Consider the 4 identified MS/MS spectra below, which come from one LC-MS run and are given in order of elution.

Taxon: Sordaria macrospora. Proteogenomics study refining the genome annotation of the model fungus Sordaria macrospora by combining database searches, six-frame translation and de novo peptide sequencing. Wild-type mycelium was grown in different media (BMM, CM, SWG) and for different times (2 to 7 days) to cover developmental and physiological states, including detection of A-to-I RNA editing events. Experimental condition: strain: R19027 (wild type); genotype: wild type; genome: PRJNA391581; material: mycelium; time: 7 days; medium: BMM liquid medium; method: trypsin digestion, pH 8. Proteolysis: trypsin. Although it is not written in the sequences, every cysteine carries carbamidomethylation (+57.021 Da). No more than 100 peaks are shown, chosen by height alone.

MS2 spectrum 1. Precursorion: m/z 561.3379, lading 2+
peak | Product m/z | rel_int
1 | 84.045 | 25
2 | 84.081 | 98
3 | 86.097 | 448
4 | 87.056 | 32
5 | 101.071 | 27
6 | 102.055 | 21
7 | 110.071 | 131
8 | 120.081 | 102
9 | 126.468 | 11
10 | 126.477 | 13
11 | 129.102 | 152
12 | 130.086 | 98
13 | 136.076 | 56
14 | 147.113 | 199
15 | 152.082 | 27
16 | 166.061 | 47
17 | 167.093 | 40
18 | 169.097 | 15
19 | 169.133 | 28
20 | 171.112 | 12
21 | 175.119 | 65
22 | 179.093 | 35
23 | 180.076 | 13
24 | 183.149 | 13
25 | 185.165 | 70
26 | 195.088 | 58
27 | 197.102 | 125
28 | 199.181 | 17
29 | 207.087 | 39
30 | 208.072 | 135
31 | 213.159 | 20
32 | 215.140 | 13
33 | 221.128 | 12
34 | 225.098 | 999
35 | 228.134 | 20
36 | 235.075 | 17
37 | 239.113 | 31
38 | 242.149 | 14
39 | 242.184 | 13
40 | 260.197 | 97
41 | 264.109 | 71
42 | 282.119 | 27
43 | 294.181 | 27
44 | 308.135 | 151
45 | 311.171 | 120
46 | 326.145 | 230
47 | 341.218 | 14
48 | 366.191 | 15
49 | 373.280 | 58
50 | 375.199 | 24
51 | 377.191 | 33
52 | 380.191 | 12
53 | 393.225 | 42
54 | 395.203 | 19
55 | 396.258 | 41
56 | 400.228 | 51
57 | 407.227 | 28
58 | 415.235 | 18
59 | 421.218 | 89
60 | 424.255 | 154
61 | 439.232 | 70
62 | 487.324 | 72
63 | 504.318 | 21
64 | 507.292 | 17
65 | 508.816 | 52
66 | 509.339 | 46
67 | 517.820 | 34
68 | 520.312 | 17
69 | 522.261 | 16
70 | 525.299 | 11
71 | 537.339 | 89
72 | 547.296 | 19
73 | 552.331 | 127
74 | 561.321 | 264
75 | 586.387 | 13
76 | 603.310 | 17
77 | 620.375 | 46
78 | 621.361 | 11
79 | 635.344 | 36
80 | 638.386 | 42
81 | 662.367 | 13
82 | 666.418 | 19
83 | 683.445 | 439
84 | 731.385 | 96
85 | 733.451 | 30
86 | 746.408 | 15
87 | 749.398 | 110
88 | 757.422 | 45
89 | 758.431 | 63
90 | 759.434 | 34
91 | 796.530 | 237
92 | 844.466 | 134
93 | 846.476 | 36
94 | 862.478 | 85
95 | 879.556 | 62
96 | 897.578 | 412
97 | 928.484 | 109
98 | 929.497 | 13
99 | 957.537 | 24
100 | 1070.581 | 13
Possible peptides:
#1 SHTLPVNLLK	confident, 99%
Elemental formula: C51H88N14O14 | Error: +0.7 ppm | Share of listed intensity explained: 71% | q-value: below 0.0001 | Observed mass: 1120.661 Da | Stretches of unproven order: none
Fragment assignments: y_1 +K at 147.113; y_2 +L at 260.197; y_3 +L at 373.280; y_4 +N at 487.324; y_5 +V at 586.387; y_6 +P at 683.445; y_7 +L at 796.530; y_8 +T at 897.578; y_9²⁺ +H at 517.820; b_2 +SH at 225.098; b_3 +T at 326.145; b_4 +L at 439.232; b_6 +PV at 635.344; b_7 +N at 749.398; b_7²⁺ at 375.199; b_8 +L at 862.478; y_1-H2O at 129.102; y_1-NH3 at 130.086; y_6-NH3 at 666.418; y_8-H2O at 879.556; y_9-H2O²⁺ at 508.816; b_2-H2O at 207.087; b_3-H2O at 308.135; b_4-H2O at 421.218; b_7-H2O at 731.385; b_7-H2O²⁺ at 366.191; b_8-H2O at 844.466; a_2 at 197.102; p-H2O²⁺ at 552.331; int(TL) at 215.140; int(NL) at 228.134; int(HT) at 239.113; int(PVN) at 311.171; int(NLL) at 341.218; int(LPVN) at 424.255; int(PVNLL) at 537.339; imm(K-NH3) at 84.081; imm(L/I) at 86.097; imm(N) at 87.056; imm(H) at 110.071

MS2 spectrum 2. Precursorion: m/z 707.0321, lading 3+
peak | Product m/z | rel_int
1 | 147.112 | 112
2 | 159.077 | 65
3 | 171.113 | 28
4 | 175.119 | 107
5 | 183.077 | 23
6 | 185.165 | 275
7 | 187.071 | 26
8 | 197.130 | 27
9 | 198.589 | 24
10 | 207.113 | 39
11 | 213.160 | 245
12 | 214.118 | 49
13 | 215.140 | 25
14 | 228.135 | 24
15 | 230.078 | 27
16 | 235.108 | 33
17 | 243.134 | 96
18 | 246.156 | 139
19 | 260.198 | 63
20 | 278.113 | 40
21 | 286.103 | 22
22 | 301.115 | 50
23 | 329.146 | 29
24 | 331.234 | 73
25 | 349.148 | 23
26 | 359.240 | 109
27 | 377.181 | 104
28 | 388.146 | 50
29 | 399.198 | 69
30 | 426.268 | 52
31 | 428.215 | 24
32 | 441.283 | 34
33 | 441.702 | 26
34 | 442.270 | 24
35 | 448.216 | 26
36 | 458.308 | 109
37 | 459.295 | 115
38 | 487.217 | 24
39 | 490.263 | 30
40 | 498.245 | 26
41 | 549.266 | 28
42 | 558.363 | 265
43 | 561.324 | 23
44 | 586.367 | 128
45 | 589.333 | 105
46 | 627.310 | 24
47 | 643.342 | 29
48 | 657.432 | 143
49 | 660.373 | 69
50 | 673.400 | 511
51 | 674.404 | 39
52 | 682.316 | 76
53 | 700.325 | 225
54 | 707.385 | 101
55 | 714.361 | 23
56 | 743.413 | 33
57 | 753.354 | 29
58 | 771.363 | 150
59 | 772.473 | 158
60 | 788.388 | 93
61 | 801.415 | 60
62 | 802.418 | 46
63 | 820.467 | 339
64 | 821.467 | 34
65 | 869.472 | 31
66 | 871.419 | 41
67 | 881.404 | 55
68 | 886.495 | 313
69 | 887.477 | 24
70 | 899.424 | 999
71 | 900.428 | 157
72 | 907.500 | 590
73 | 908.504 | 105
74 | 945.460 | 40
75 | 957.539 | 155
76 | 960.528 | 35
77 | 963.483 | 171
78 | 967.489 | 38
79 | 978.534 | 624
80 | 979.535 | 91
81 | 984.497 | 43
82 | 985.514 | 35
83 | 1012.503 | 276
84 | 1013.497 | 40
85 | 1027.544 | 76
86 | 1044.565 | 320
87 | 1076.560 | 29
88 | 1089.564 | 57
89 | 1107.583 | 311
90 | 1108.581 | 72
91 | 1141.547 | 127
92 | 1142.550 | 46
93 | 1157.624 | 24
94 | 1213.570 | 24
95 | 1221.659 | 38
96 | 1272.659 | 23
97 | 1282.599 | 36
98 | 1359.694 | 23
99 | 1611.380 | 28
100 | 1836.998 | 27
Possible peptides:
#1 EGRELDAQLEASFSQVLAR	confident, 99%
Elemental formula: C90H147N27O32 | Error: +1.9 ppm | Share of listed intensity explained: 59% | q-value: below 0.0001 | Observed mass: 2118.074 Da | Stretches of unproven order: E1-G2, R3-D6
Fragment assignments: y_1 +R at 175.119; y_2 +A at 246.156; y_3 +L at 359.240; y_4 +V at 458.308; y_5 +Q at 586.367; y_6 +S at 673.400; y_7 +F at 820.467; y_8 +S at 907.500; y_9 +A at 978.534; y_10 +E at 1107.583; b_2 +EG at 187.071; b_6 at 700.325; b_7 +A at 771.363; b_8 +Q at 899.424; b_9 +L at 1012.503; b_10 +E at 1141.547; y_4-NH3 at 441.283; y_9-H2O at 960.528; y_10-H2O at 1089.564; b_6-H2O at 682.316; b_7-H2O at 753.354; b_7-H2O²⁺ at 377.181; b_8-H2O at 881.404; b_8-NH3²⁺ at 441.702; b_9-NH3²⁺ at 498.245; b_12-NH3 at 1282.599; a_2 at 159.077; int(SF-CO) at 207.113; int(EL-CO) at 215.140; int(QV) at 228.135; int(SF) at 235.108; int(EL) at 243.134; int(LDAQ) at 428.215; y_6 13C at 674.404; y_7 13C at 821.467; b_8 13C at 900.428; y_8 13C at 908.504; y_9 13C at 979.535; b_9 13C at 1013.497; y_10 13C at 1108.581; b_10 13C at 1142.550
Probably co-isolated: VIVNYATSDISANDVVQAIK [z=3] - y_1 at 147.112; b_2 at 213.160; y_2 at 260.198; y_3 at 331.234; b_4 at 426.268; y_4 at 459.295; y_5 at 558.363; b_5 at 589.333; y_6 at 657.432; b_6 at 660.373; y_8 at 886.495; y_9 at 957.539; b_9 at 963.483; y_10 at 1044.565; b_10 at 1076.560

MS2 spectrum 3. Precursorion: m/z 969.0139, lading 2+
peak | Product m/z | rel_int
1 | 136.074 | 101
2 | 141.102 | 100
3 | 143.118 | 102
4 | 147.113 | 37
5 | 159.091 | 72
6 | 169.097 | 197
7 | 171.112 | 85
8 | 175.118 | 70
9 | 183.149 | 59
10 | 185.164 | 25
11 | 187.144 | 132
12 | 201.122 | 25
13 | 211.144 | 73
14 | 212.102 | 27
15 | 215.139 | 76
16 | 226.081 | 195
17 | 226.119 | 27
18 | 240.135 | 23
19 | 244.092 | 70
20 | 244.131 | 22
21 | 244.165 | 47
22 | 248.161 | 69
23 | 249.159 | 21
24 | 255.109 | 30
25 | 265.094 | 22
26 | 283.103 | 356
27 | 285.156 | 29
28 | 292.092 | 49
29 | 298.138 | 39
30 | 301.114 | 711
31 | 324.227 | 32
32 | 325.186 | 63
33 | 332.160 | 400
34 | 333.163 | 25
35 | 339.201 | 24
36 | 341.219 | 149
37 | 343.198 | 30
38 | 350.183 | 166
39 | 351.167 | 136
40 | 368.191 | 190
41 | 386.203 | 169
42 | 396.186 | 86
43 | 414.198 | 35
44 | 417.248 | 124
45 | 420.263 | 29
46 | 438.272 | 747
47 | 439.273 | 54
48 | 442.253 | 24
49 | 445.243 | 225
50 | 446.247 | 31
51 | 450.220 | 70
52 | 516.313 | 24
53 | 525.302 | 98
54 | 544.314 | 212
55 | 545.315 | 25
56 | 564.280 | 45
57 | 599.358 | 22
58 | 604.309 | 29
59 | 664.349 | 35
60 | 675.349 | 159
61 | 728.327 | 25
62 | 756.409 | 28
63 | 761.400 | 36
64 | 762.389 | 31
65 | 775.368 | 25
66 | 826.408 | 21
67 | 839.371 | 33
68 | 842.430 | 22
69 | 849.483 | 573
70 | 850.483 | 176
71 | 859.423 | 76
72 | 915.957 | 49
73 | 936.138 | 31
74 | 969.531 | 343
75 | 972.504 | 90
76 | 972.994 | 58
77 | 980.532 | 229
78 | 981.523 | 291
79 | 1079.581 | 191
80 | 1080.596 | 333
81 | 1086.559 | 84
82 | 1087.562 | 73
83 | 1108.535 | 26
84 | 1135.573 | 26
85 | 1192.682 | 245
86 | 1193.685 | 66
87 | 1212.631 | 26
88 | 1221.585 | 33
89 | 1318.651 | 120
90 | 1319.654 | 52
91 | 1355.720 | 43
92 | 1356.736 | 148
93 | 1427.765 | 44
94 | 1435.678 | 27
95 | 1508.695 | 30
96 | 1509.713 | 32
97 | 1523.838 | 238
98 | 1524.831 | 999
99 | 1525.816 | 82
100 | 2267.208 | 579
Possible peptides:
#1 ENGIPAYIVMPNISPPPK	confident, 99%
Elemental formula: C89H141N21O25S | Error: +0.2 ppm | Share of listed intensity explained: 49% | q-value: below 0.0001 | Observed mass: 1936.013 Da | Stretches of unproven order: E1-N2, P5-A6, P11-I13
Fragment assignments: y_1 +K at 147.113; y_2 +P at 244.165; y_3 +P at 341.219; y_4 +P at 438.272; y_5 +S at 525.302; y_8 +PNI at 849.483; y_9 +M at 980.532; y_10 +V at 1079.581; y_11 +I at 1192.682; y_12 +Y at 1355.720; y_14 +PA at 1523.838; b_2 +EN at 244.092; b_3 +G at 301.114; b_4 +I at 414.198; y_4-H2O at 420.263; b_2-H2O at 226.081; b_3-H2O at 283.103; b_4-H2O at 396.186; b_6-H2O at 564.280; b_7-NH3 at 728.327; a_4 at 386.203; int(NGI) at 285.156; int(PNI) at 325.186; int(PAY) at 332.160; int(GIPA) at 339.201; int(IPAY) at 445.243; int(PAYIV) at 544.314; int(PAYIVM) at 675.349; imm(Y) at 136.074; int(PAY) 13C at 333.163; y_4 13C at 439.273; int(IPAY) 13C at 446.247; int(PAYIV) 13C at 545.315; y_8 13C at 850.483; y_11 13C at 1193.685

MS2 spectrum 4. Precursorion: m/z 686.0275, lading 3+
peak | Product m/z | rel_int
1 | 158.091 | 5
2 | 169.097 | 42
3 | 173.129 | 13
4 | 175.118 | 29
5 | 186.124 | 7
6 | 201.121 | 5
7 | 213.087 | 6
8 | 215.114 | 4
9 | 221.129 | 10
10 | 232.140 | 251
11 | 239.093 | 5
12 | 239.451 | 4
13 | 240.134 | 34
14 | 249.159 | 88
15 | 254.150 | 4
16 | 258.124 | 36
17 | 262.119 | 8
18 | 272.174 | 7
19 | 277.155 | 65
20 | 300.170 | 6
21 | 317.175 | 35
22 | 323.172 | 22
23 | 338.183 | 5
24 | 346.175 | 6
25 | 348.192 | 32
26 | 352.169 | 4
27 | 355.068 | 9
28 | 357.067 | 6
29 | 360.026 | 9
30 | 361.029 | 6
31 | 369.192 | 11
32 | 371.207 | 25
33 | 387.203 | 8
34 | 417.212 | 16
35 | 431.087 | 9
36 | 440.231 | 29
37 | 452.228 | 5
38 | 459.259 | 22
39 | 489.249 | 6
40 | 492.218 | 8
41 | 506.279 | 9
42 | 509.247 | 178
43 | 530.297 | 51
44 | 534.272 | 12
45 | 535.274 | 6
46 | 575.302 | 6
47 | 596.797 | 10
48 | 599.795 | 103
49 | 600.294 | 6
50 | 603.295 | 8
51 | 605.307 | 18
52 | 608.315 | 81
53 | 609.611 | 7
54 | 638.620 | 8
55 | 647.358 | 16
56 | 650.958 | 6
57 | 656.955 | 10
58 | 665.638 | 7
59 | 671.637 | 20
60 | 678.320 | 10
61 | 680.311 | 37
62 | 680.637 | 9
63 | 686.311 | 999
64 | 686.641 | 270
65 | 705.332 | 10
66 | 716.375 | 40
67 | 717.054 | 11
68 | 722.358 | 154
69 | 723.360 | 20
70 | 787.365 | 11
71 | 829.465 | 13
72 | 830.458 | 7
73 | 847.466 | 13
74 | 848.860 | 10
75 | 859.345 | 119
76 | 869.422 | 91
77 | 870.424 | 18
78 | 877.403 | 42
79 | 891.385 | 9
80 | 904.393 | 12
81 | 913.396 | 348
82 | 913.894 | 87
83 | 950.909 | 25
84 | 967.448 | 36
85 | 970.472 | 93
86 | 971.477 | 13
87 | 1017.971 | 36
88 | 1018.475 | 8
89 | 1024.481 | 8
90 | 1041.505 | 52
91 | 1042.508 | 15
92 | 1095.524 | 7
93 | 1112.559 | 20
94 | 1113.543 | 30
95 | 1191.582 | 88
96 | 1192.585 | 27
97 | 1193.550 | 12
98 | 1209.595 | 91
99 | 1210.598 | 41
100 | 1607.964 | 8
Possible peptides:
#1 YLAWLSIPAATFNVGNYR	confident, 99%
Elemental formula: C98H142N24O25 | Error: +1.4 ppm | Share of listed intensity explained: 35% | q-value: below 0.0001 | Observed mass: 2055.061 Da | Stretches of unproven order: Y1-L2, S6-I7
Fragment assignments: y_1 +R at 175.118; y_2 +Y at 338.183; y_3 +N at 452.228; y_4 +G at 509.247; y_5 +V at 608.315; y_6 +N at 722.358; y_7 +F at 869.422; y_8 +T at 970.472; y_9 +A at 1041.505; y_10 +A at 1112.559; y_11 +P at 1209.595; y_11²⁺ at 605.307; b_2 +YL at 277.155; b_3 +A at 348.192; b_4 +W at 534.272; b_5 +L at 647.358; b_7 +SI at 847.466; y_1-NH3 at 158.091; y_4-NH3 at 492.218; y_6-NH3 at 705.332; y_9-NH3 at 1024.481; y_10-NH3 at 1095.524; y_11-H2O at 1191.582; y_11-NH3²⁺ at 596.797; b_6-H2O at 716.375; b_7-H2O at 829.465; a_2 at 249.159; a_4 at 506.279; int(PA) at 169.097; int(PAA) at 240.134; int(AW) at 258.124; int(FN) at 262.119; int(WL-CO) at 272.174; int(WL) at 300.170; int(WLS-H2O) at 369.192; int(LAW) at 371.207; int(WLS) at 387.203; b_4 13C at 535.274; y_6 13C at 723.360; y_7 13C at 870.424; y_8 13C at 971.477; y_9 13C at 1042.508; y_11-H2O 13C at 1192.585; y_11 13C at 1210.598